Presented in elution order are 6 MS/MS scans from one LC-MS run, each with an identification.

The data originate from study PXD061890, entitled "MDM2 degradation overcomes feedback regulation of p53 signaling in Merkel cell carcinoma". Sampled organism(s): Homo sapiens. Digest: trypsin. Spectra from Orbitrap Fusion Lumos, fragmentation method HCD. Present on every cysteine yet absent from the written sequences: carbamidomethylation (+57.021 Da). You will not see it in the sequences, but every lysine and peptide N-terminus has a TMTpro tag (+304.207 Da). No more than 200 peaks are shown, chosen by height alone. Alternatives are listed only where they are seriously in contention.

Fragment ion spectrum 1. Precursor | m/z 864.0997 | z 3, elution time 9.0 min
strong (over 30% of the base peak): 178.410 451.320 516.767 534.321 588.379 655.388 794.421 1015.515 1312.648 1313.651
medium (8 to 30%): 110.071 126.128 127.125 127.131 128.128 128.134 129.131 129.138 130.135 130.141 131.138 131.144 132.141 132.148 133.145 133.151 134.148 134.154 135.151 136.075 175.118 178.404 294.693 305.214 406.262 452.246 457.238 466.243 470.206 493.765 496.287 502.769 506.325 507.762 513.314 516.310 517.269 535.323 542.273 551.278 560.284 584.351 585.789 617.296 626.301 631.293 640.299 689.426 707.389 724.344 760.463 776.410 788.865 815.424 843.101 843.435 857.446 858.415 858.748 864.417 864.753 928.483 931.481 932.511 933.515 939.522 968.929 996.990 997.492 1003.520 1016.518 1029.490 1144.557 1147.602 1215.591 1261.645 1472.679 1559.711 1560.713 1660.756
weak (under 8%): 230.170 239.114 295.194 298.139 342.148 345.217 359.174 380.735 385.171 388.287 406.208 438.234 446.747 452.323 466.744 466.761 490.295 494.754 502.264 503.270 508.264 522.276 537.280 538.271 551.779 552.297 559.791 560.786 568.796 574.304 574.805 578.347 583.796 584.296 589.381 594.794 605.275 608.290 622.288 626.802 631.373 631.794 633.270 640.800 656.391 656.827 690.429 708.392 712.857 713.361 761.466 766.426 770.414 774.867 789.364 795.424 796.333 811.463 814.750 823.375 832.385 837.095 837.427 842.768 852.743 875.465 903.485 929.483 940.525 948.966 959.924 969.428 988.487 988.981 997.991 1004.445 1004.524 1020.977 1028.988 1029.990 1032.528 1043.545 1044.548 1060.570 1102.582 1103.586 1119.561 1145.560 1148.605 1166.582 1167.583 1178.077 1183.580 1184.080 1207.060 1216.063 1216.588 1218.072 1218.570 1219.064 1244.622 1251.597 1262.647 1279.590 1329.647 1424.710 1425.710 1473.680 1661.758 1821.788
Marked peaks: y1 +K at 451.320, y2 +H at 588.379, y2(2+) at 294.693, y3 +T at 689.426, y3(2+) at 345.217, y4 +A at 760.463, y4(2+) at 380.735, y6 +GD at 932.511, y6(2+) at 466.761, y7 +Q at 1060.570, y8 +S at 1147.602, y8(2+) at 574.304, y9 +N at 1261.645, y10 +Y at 1424.710, y10(2+) at 712.857, y12(2+) +QY at 858.415, y15(2+) +PPM[Oxidation] at 1028.988, b1 +T at 406.262, b2 +Q at 534.321, b3 +P at 631.373, b5 +PM[Oxidation] at 875.465, b6 +Q at 1003.520, b7 +Y at 1166.582, b8 +Y at 1329.647, y7-NH3 at 1043.545, y7-NH3(2+) at 522.276, y9-NH3 at 1244.622, y15-CH4SO(2+) at 996.990, b2-H2O at 516.310, b5-CH4SO at 811.463, b5-H2O at 857.446, b6-CH4SO at 939.522, b7-CH4SO at 1102.582, a2 at 506.325, precursor-CH4SO(3+) at 842.768, internal-PPM[Oxidation] at 342.148, internal-QPPM[Oxidation] at 470.206, internal-PPM[Oxidation]QY at 633.270, internal-PPM[Oxidation]QYY at 796.333, immonium H at 110.071, immonium Y at 136.075, whole tag at 305.214, tag reporter at 126.128, tag reporter at 127.125, tag reporter at 127.131, tag reporter at 128.128, tag reporter at 128.134, tag reporter at 129.131, tag reporter at 129.138, tag reporter at 130.135, tag reporter at 130.141, tag reporter at 131.138, tag reporter at 131.144, tag reporter at 132.141, tag reporter at 132.148, tag reporter at 133.145, tag reporter at 133.151, tag reporter at 134.148, tag reporter at 134.154, tag reporter at 135.151, y2(2+) 13C at 295.194, y1 13C at 452.323, b2 13C at 535.323, y8(2+) 13C at 574.805, y2 13C at 589.381, y3 13C at 690.429, y10(2+) 13C at 713.361, y4 13C at 761.466, y6 13C at 933.515, b6-CH4SO 13C at 940.525, y15-CH4SO(2+) 13C at 997.492, y15-CH4SO(2+) 13C2 at 997.991, b6 13C at 1004.524, y7-NH3 13C at 1044.548, b7-CH4SO 13C at 1103.586, y8 13C at 1148.605, b7 13C at 1167.583, y9 13C at 1262.647, y10 13C at 1425.710
Assignment: TQPPM[Oxidation]QYYNSQGDATHK
Probability: 0.99
Formula: C100[13C]14H174N26[15N]4O36S | Monoisotopic mass: 2589.2779 Da | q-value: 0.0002 | Measured neutral mass: 2589.277 Da | Order not shown by the fragments: P4-M5, G12-D13

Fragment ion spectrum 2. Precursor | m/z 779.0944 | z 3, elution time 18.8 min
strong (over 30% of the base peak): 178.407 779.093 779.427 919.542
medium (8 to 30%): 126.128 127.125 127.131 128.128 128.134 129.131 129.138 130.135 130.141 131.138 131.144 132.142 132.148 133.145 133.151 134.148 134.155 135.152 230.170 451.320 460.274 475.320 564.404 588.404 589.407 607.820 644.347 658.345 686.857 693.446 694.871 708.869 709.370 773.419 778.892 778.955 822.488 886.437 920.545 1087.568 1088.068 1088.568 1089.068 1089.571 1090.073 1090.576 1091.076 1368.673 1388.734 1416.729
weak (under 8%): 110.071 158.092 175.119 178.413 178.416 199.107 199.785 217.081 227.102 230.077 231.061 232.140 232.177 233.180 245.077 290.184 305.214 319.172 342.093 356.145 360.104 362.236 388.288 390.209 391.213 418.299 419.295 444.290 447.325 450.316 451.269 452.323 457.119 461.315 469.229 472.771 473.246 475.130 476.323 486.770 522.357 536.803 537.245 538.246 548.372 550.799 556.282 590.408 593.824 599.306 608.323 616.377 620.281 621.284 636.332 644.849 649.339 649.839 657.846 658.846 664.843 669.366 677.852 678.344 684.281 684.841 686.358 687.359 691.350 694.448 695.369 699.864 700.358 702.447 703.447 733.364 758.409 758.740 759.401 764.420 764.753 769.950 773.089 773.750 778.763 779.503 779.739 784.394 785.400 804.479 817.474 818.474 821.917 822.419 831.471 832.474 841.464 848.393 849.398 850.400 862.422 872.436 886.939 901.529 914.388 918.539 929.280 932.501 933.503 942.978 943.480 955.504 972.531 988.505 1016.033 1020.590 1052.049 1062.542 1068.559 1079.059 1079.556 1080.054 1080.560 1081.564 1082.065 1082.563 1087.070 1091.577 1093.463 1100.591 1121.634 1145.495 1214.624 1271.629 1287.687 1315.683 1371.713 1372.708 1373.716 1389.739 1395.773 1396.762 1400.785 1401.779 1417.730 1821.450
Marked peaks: y1 +K at 451.320, y2 +L at 564.404, y3 +E at 693.446, y4 +E at 822.488, y5 +P at 919.542, y5(2+) at 460.274, y6 +T at 1020.590, y7 +T at 1121.634, b1 +R at 461.315, b5 at 972.531, b5(2+) at 486.770, b6 +Q at 1100.591, b6(2+) at 550.799, b7 +N at 1214.624, b7(2+) at 607.820, b8 +T at 1315.683, b8(2+) at 658.345, b9 +T at 1416.729, b9(2+) at 708.869, b11(2+) +PE at 821.917, b12(2+) +E at 886.437, b13(2+) +L at 942.978, y4-H2O at 804.479, y5-H2O at 901.529, y5-H2O(2+) at 451.269, b4-NH3 at 841.464, b5-NH3 at 955.504, b7-NH3(2+) at 599.306, b8-H2O(2+) at 649.339, b9-H2O(2+) at 699.864, a8 at 1287.687, a9 at 1388.734, precursor-H2O(3+) at 773.089, precursor-NH3(3+) at 773.419, precursor(3+) at 779.093, internal-PEE at 356.145, internal-PEEL at 469.229, whole tag at 305.214, tag reporter at 126.128, tag reporter at 127.125, tag reporter at 127.131, tag reporter at 128.128, tag reporter at 128.134, tag reporter at 129.131, tag reporter at 129.138, tag reporter at 130.135, tag reporter at 130.141, tag reporter at 131.138, tag reporter at 131.144, tag reporter at 132.142, tag reporter at 132.148, tag reporter at 133.145, tag reporter at 133.151, tag reporter at 134.148, tag reporter at 134.155, tag reporter at 135.152, y1 13C at 452.323, b7(2+) 13C at 608.323, b8-H2O(2+) 13C at 649.839, b8(2+) 13C at 658.846, y3 13C at 694.448, b9(2+) 13C at 709.370, precursor-NH3(3+) 13C at 773.750, precursor(3+) 13C at 779.427, b11(2+) 13C at 822.419, b12(2+) 13C at 886.939, y5 13C at 920.545, b13(2+) 13C at 943.480, a9 13C at 1389.739, b9 13C at 1417.730
Assignment: RPNWNQNTTPEELK
Probability: 0.99
Formula: C90[13C]14H165N25[15N]4O31 | Monoisotopic mass: 2334.2577 Da | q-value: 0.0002 | Measured neutral mass: 2334.261 Da | Order not shown by the fragments: P2-N5

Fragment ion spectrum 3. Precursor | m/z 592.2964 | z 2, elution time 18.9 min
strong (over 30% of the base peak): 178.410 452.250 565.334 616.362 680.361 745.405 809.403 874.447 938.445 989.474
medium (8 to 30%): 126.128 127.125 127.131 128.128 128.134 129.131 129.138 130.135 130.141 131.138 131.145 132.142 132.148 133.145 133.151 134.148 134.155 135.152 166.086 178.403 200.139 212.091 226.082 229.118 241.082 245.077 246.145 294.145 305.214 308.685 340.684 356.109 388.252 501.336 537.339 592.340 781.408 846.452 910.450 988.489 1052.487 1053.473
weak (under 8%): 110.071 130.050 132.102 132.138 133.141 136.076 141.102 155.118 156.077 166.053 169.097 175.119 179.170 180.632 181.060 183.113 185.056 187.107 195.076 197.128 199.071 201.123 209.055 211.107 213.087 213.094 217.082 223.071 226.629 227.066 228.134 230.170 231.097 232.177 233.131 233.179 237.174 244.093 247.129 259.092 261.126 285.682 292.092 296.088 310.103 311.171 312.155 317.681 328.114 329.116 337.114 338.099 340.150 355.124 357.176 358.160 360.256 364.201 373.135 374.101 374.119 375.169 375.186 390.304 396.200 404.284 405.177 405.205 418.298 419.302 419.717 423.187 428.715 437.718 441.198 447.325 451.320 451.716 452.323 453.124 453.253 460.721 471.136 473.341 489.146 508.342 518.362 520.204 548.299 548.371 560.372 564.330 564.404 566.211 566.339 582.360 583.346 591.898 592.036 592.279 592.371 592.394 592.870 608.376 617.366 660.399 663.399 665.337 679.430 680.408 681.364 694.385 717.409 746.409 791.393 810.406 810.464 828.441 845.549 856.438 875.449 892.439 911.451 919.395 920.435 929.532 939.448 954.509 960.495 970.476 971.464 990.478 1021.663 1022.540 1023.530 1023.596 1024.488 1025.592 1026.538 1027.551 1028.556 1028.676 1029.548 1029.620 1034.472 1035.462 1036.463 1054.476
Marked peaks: y2 +NI at 246.145, y3 +E at 375.186, b1 +M[Oxidation] at 452.250, b2 +L at 565.334, b3 +D at 680.361, b4 +E at 809.403, b5 +E at 938.445, b6 +N at 1052.487, y2-H2O at 228.134, y2-NH3 at 229.118, y3-H2O at 357.176, y3-NH3 at 358.160, b2-CH4SO at 501.336, b3-CH4SO at 616.362, b4-CH4SO at 745.405, b4-H2O at 791.393, b5-CH4SO at 874.447, b5-H2O at 920.435, b6-CH4SO at 988.489, b6-H2O at 1034.472, b6-NH3 at 1035.462, a2 at 537.339, a4 at 781.408, a5 at 910.450, a6 at 1024.488, internal-EEN-H2O at 355.124, internal-DEE-H2O at 356.109, internal-EEN at 373.135, internal-DEE at 374.119, whole tag at 305.214, tag reporter at 126.128, tag reporter at 127.125, tag reporter at 127.131, tag reporter at 128.128, tag reporter at 128.134, tag reporter at 129.131, tag reporter at 129.138, tag reporter at 130.135, tag reporter at 130.141, tag reporter at 131.138, tag reporter at 131.145, tag reporter at 132.138, tag reporter at 132.142, tag reporter at 132.148, tag reporter at 133.141, tag reporter at 133.145, tag reporter at 133.151, tag reporter at 134.148, tag reporter at 134.155, tag reporter at 135.152, b1 13C at 453.253, b2 13C at 566.339, b3-CH4SO 13C at 617.366, b3 13C at 681.364, b4-CH4SO 13C at 746.409, b4 13C at 810.406, b5-CH4SO 13C at 875.449, a5 13C at 911.451, b5 13C at 939.448, b6-NH3 13C at 1036.463
Assignment: M[Oxidation]LDEENI
Probability: 0.99
Formula: C43[13C]7H83N9[15N]2O19S | Monoisotopic mass: 1182.5763 Da | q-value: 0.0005 | Measured neutral mass: 1182.578 Da | Order not shown by the fragments: none

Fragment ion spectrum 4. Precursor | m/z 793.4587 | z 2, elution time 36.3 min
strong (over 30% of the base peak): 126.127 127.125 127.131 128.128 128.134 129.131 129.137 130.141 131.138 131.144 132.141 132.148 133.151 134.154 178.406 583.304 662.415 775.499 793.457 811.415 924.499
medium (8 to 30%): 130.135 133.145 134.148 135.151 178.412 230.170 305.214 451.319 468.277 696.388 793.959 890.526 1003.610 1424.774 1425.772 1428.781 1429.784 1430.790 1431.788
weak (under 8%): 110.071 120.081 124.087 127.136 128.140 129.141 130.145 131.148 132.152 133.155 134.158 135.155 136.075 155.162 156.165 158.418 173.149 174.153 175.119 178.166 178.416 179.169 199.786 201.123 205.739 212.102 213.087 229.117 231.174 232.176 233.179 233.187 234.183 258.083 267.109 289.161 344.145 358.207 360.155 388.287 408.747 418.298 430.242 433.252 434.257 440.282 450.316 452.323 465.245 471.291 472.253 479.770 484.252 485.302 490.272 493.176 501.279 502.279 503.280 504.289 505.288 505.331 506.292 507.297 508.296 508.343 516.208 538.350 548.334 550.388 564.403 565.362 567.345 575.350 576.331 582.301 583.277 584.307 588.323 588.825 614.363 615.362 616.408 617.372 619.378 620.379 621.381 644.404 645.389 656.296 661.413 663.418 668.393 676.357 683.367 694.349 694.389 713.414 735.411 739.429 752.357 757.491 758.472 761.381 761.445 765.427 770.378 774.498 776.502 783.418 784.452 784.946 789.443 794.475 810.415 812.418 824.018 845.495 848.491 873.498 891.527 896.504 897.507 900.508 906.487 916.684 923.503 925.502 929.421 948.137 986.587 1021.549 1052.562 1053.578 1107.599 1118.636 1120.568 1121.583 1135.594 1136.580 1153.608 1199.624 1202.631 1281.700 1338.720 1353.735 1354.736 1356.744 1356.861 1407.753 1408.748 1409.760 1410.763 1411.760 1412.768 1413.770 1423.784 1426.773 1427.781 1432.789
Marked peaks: y1 +K at 451.319, y2 +N at 565.362, y3 +P at 662.415, y4 +L at 775.499, y5 +D at 890.526, y6 +I at 1003.610, y7 +D at 1118.636, b1 +Y at 468.277, b2 +D at 583.304, b3 +I at 696.388, b4 +D at 811.415, b5 +L at 924.499, b6 +P at 1021.549, b7 +N at 1135.594, y2-NH3 at 548.334, y3-H2O at 644.404, y3-NH3 at 645.389, y4-H2O at 757.491, y4-NH3 at 758.472, y5-NH3 at 873.498, y6-NH3 at 986.587, b5-H2O at 906.487, a1 at 440.282, a3 at 668.393, a4 at 783.418, a5 at 896.504, a7 at 1107.599, precursor-H2O(2+) at 784.452, precursor(2+) at 793.457, internal-DI-CO at 201.123, internal-PN at 212.102, internal-DI at 229.117, internal-DID at 344.145, immonium Y at 136.075, whole tag at 305.214, tag reporter at 126.127, tag reporter at 127.125, tag reporter at 127.131, tag reporter at 127.136, tag reporter at 128.128, tag reporter at 128.134, tag reporter at 128.140, tag reporter at 129.131, tag reporter at 129.137, tag reporter at 129.141, tag reporter at 130.135, tag reporter at 130.141, tag reporter at 130.145, tag reporter at 131.138, tag reporter at 131.144, tag reporter at 131.148, tag reporter at 132.141, tag reporter at 132.148, tag reporter at 132.152, tag reporter at 133.145, tag reporter at 133.151, tag reporter at 133.155, tag reporter at 134.148, tag reporter at 134.154, tag reporter at 134.158, tag reporter at 135.151, tag reporter at 135.155, y1 13C at 452.323, b2 13C at 584.307, y3 13C at 663.418, y4 13C at 776.502, precursor(2+) 13C at 793.959, b4 13C at 812.418, y5 13C at 891.527, a5 13C at 897.507, b5 13C at 925.502
Assignment: YDIDLPNK
Probability: 0.99
Formula: C60[13C]14H118N12[15N]4O21 | Monoisotopic mass: 1584.9009 Da | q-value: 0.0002 | Measured neutral mass: 1584.903 Da | Order not shown by the fragments: none

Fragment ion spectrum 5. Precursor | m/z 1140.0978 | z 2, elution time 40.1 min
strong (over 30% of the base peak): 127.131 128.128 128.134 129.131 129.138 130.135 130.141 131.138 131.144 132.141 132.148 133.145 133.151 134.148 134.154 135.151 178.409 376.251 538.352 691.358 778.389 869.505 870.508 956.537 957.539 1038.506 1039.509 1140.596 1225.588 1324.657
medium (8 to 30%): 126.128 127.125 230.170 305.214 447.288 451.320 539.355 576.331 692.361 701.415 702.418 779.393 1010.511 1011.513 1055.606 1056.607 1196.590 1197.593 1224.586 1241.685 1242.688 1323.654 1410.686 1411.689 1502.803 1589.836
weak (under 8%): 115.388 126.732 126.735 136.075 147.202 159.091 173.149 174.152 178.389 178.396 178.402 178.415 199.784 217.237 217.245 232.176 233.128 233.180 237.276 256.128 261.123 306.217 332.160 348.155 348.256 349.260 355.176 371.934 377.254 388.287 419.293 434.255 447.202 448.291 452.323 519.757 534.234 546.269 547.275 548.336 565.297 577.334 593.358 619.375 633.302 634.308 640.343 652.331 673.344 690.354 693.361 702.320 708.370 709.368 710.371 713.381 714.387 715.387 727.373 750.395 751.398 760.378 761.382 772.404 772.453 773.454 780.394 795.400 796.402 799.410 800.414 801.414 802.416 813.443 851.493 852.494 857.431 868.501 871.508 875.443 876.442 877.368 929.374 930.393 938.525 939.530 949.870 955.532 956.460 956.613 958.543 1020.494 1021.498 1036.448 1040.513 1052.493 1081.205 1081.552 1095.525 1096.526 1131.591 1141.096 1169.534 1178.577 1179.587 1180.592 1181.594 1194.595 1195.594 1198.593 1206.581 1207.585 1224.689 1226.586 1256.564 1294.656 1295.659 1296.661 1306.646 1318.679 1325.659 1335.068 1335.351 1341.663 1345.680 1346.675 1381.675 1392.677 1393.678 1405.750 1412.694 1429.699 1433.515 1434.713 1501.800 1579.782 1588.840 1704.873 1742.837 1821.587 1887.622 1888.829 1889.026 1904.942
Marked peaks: y1 +K at 451.320, y2 +S at 538.352, y3 +Y at 701.415, y4 +A at 772.453, y5 +P at 869.505, y6 +S at 956.537, y7 +V at 1055.606, y8 +W at 1241.685, y10 +PY at 1501.800, y11 +S at 1588.840, b1 +A at 376.251, b2 +A at 447.288, b3 +E at 576.331, b4 +D at 691.358, b5 +S at 778.389, b6 +P at 875.443, b7 +Y at 1038.506, b8 +W at 1224.586, b9 +V at 1323.654, b10 +S at 1410.686, y5-H2O at 851.493, y6-H2O at 938.525, b4-H2O at 673.344, b5-H2O at 760.378, b6-H2O at 857.431, b7-H2O at 1020.494, b8-H2O at 1206.581, b10-H2O at 1392.677, a1 at 348.256, a2 at 419.293, a3 at 548.336, a5 at 750.395, a7 at 1010.511, a8 at 1196.590, a9 at 1295.659, precursor-NH3(2+) at 1131.591, internal-PY-CO at 233.128, internal-SPA at 256.128, internal-PY at 261.123, internal-PAY at 332.160, internal-SPY at 348.155, internal-PYW at 447.202, internal-SPYW at 534.234, internal-PYWV at 546.269, internal-PYWVS at 633.302, immonium Y at 136.075, immonium W at 159.091, whole tag at 305.214, tag reporter at 126.128, tag reporter at 127.125, tag reporter at 127.131, tag reporter at 128.128, tag reporter at 128.134, tag reporter at 129.131, tag reporter at 129.138, tag reporter at 130.135, tag reporter at 130.141, tag reporter at 131.138, tag reporter at 131.144, tag reporter at 132.141, tag reporter at 132.148, tag reporter at 133.145, tag reporter at 133.151, tag reporter at 134.148, tag reporter at 134.154, tag reporter at 135.151, whole tag 13C at 306.217, a1 13C at 349.260, b1 13C at 377.254, b2 13C at 448.291, y1 13C at 452.323, y2 13C at 539.355, internal-PYWV 13C at 547.275, b3 13C at 577.334, internal-PYWVS 13C at 634.308, b4 13C at 692.361, b4 13C2 at 693.361, y3 13C at 702.418, a5 13C at 751.398, b5-H2O 13C at 761.382, y4 13C at 773.454, b5 13C at 779.393, b5 13C2 at 780.394, y5-H2O 13C at 852.494, y5 13C at 870.508, y5 13C2 at 871.508, b6 13C at 876.442, y6 13C at 957.539, y6 13C2 at 958.543, a7 13C at 1011.513, b7-H2O 13C at 1021.498, b7 13C at 1039.509, b7 13C2 at 1040.513, y7 13C at 1056.607, a8 13C at 1197.593, a8 13C2 at 1198.593, b8-H2O 13C at 1207.585, b8 13C at 1225.588, b8 13C2 at 1226.586, y8 13C at 1242.688, a9 13C at 1296.661, b9 13C at 1324.657, b9 13C2 at 1325.659, b10-H2O 13C at 1393.678
Assignment: AAEDSPYWVSPAYSK
Probability: 0.99
Formula: C93[13C]14H157N19[15N]4O31 | Monoisotopic mass: 2278.1767 Da | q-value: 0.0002 | Measured neutral mass: 2278.181 Da | Order not shown by the fragments: none

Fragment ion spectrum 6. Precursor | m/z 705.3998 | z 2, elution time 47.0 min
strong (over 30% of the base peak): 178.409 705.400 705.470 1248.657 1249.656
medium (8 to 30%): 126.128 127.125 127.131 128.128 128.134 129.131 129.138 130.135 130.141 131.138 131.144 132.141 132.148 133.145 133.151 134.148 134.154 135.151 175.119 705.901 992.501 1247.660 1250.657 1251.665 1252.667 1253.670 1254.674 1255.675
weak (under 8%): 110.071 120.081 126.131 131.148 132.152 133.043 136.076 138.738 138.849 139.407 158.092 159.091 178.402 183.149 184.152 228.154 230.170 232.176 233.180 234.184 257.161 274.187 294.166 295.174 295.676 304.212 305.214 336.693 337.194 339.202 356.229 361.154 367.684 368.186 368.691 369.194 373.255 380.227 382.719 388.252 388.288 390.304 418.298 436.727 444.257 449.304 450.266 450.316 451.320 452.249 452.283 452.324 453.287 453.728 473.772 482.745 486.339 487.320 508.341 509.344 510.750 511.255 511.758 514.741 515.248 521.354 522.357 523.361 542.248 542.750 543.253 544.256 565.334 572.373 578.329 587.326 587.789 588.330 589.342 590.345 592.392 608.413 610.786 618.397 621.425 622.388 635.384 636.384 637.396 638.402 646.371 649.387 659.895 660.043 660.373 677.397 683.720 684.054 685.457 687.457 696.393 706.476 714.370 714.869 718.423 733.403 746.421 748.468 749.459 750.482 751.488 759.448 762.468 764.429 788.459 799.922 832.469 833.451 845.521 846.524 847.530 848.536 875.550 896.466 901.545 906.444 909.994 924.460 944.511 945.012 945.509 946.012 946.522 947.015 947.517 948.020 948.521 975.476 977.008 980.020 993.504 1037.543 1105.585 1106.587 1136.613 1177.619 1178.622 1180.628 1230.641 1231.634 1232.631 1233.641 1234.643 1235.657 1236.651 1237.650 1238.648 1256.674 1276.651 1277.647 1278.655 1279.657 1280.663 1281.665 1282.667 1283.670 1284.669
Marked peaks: y1 +R at 175.119, y2 +V at 274.187, y3 +V at 373.255, y4 +L at 486.339, y5 +C at 646.371, y6 +S at 733.403, y7 +V at 832.469, y8 +C at 992.501, b1 +L at 418.298, b2 +C at 578.329, b3 +V at 677.397, b4 +S at 764.429, b5 +C at 924.460, b6 +L at 1037.543, b7 +V at 1136.613, y1-NH3 at 158.092, y2-NH3 at 257.161, y3-NH3 at 356.229, y8-NH3 at 975.476, b4-H2O at 746.421, b5-H2O at 906.444, a1 at 390.304, a5 at 896.466, precursor-H2O(2+) at 696.393, precursor(2+) at 705.400, immonium C(cam) at 133.043, whole tag at 305.214, tag reporter at 126.128, tag reporter at 126.131, tag reporter at 127.125, tag reporter at 127.131, tag reporter at 128.128, tag reporter at 128.134, tag reporter at 129.131, tag reporter at 129.138, tag reporter at 130.135, tag reporter at 130.141, tag reporter at 131.138, tag reporter at 131.144, tag reporter at 131.148, tag reporter at 132.141, tag reporter at 132.148, tag reporter at 132.152, tag reporter at 133.145, tag reporter at 133.151, tag reporter at 134.148, tag reporter at 134.154, tag reporter at 135.151, precursor(2+) 13C at 705.901, y8 13C at 993.504
Assignment: LCVSCLVVR
Probability: 0.99
Formula: C54[13C]7H109N15[15N]2O16S2 | Monoisotopic mass: 1408.7855 Da | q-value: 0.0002 | Measured neutral mass: 1408.785 Da | Order not shown by the fragments: none